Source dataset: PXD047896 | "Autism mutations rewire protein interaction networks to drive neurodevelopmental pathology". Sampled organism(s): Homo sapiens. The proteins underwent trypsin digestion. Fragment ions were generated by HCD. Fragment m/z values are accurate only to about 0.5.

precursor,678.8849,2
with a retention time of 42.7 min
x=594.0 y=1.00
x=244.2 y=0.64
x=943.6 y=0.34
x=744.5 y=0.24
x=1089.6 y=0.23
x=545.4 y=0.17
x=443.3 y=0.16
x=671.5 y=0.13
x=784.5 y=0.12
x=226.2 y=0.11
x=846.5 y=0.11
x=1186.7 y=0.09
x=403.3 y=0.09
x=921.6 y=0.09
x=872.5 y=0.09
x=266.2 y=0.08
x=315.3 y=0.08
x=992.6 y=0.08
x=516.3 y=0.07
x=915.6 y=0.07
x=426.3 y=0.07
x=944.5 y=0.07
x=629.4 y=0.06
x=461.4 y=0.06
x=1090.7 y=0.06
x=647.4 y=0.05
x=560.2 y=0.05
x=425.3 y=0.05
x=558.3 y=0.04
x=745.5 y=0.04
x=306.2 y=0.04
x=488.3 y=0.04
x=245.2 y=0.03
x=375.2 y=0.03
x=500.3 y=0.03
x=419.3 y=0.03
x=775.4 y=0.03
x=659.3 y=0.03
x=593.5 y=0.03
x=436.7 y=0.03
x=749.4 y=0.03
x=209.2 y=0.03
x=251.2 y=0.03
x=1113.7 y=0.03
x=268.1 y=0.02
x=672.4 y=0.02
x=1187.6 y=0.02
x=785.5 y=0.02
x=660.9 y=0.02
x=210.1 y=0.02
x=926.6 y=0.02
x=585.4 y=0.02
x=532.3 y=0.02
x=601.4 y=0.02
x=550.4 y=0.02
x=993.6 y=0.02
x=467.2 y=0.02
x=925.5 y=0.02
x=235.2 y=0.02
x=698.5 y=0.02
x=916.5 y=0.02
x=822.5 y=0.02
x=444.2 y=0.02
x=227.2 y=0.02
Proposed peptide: GIPPAHILDQAPK
ID confidence: 0.99
PTMs: none
Explained intensity: 63%
Bonds covered: 10 of 12
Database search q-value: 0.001
Protein match: Dual specificity tyrosine-phosphorylation-regulated kinase 1A (DYRK1A, Q13627)
Residues: 378-390
Peptide ends: one end was not made by the enzyme
Assignments: 226.2: y2-H2O; 244.2: y2; 251.2: b3-NH3; 268.1: b3; 315.3: y3; 419.3: b5-NH3; 425.3: y4-H2O; 426.3: y4-NH3; 443.3: y4; 444.2: y4+i; 461.4: y8^2; 545.4: y10^2 or a6; 558.3: y5; 594.0: y11^2; 671.5: y6; 672.4: y6+i; 784.5: y7; 785.5: y7+i; 921.6: y8; 992.6: y9; 993.6: y9+i; 1089.6: y10; 1090.7: y10+i; 1113.7: b11; 1186.7: y11; 1187.6: y11+i